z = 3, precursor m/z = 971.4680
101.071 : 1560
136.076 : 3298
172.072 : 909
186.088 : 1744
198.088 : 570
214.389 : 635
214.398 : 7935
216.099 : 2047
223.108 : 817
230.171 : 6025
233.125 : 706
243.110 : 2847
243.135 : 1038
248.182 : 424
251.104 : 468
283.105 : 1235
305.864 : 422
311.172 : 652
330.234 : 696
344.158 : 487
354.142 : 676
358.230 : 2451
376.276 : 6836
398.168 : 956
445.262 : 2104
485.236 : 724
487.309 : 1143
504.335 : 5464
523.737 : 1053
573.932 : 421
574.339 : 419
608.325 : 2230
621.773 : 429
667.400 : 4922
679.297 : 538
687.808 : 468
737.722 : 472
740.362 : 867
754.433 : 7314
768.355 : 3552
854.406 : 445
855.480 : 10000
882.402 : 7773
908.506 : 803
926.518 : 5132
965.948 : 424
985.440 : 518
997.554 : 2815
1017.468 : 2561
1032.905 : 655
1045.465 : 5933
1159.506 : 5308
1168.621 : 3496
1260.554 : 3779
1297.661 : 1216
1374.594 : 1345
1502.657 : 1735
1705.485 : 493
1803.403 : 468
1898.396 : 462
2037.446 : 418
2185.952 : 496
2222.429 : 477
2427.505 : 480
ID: [+229.1629]-QSYC[+57.0215]NYNTGGQLEGNAATSYQK[+229.1629] 0.99
Modifications: a TMT 6/10/11-plex tag on the N-terminus, carbamidomethylation on C4 and a TMT 6/10/11-plex tag on K22; Elemental formula: C118[13C]8H192N32[15N]2O43S; Mass error: +0.3 ppm; Explained intensity: 83%; Backbone bonds with an ion: 19 of 21; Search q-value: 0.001; Species: Homo sapiens; Observed mass: 2911.382 Da
Peak annotations: 376.28 -> y1, 504.34 -> y2, 667.40 -> y3, 754.43 -> y4, 855.48 -> y5, 926.52 -> y6, 997.55 -> y7, 1168.62 -> y9, 1297.66 -> y10, 358.23 -> b1, 445.26 -> b2, 608.33 -> b3, 768.36 -> b4, 882.40 -> b5, 1045.47 -> b6, 1159.51 -> b7, 1260.55 -> b8, 1374.59 -> b10, 1502.66 -> b11, 487.31 -> y2-NH3, 908.51 -> y6-H2O, 330.23 -> a1, 740.36 -> a4, 854.41 -> a5, 1017.47 -> a6, 172.07 -> internal GN, 186.09 -> internal GQ, 198.09 -> internal NT-H2O, 216.10 -> internal NT, 223.11 -> internal SY-CO, 243.11 -> internal GGQ, 243.14 -> internal LE, 251.10 -> internal SY, 344.16 -> internal TGGQ, 101.07 -> immonium Q, 136.08 -> immonium Y, 230.17 -> whole tag

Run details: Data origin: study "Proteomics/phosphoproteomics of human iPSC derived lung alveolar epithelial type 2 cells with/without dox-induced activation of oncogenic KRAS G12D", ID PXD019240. The biological material was derived from Homo sapiens. The sample: strain: iPSC line with NKX2-1 GFP and SFTPC tdTomato reporters; material: iPSC-derived alveolar epithelial type 2 cells; genotype: doxycycline-inducible KRAS G12D in AAVS1; extract: whole proteome; tmt mix: doxycycline vs vehicle. The enzyme used for digestion was trypsin. The mass spectrometer was Q Exactive HF-X. Charge deconvolution was applied to those fragments whose charge was readable.